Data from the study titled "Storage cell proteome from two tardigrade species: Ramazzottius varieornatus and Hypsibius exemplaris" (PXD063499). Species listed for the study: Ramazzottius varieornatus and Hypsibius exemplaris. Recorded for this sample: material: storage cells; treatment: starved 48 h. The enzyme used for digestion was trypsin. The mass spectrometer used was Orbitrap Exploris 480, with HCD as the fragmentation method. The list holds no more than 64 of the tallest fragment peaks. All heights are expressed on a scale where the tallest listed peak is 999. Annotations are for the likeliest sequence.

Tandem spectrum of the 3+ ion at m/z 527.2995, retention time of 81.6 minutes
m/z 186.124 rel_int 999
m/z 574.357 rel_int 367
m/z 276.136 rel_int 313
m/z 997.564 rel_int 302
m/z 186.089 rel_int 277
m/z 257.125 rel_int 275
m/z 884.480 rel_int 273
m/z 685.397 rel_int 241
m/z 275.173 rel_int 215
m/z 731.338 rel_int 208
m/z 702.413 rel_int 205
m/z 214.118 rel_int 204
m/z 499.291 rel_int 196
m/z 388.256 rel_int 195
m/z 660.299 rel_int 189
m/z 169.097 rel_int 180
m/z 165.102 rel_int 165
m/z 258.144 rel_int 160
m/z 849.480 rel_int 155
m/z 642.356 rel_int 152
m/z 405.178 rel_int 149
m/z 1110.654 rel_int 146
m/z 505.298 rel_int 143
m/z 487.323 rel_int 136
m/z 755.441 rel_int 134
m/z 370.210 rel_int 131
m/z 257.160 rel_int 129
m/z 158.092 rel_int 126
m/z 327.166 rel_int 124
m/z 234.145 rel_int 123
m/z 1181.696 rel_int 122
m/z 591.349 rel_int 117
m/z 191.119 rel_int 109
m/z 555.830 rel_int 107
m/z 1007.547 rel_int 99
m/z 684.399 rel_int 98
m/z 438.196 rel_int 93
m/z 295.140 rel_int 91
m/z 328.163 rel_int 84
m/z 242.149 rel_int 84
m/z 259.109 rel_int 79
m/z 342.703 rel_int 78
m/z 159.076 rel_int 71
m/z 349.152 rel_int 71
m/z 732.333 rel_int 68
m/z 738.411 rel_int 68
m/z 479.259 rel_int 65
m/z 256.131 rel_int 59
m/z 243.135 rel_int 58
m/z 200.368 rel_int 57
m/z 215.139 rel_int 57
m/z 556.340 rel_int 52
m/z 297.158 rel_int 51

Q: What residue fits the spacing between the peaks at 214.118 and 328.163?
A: They sit 114.045 apart, and that matches asparagine (N) (residue mass 114.043).

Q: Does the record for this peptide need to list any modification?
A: No.

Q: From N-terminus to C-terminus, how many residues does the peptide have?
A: 15 amino acid residues.

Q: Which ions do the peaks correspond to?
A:
234.145,y2
505.298,y5
642.356,y6
755.441,y7
884.480,y8
997.564,y9
499.291,y9++
1110.654,y10
555.830,y10++
1181.696,y11
591.349,y11++
214.118,b2
328.163,b3
738.411,y7-NH3
186.124,a2
257.125,internal NAA
370.210,internal NAAL

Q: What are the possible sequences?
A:
* NVNAALLELHSIASK [99%]